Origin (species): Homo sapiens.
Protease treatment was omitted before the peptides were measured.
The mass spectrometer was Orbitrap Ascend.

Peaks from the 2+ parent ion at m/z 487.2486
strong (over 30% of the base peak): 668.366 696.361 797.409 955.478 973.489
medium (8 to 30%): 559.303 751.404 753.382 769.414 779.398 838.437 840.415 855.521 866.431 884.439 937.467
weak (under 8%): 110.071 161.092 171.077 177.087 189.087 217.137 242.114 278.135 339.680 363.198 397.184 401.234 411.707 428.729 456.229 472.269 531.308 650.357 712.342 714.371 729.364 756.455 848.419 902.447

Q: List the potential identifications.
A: MIRASHTSA (0.99)

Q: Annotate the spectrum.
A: imm(H) at 110.071 | y2 at 177.087 | a2 at 217.137 | y3 at 278.135 | b6-H2O 2+ at 339.680 | y4-H2O at 397.184 | b3 at 401.234 | b4 at 472.269 | a5 at 531.308 | b5 at 559.303 | a6 at 668.366 | b6 at 696.361 | y7-NH3 at 712.342 | y7 at 729.364 | a7 at 769.414 | b7-H2O at 779.398 | b7 at 797.409 | b8-H2O at 866.431 | b8 at 884.439 | p at 973.489

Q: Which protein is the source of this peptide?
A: Nicolin-1 (NICN1, Q9BSH3), residues 186 to 194.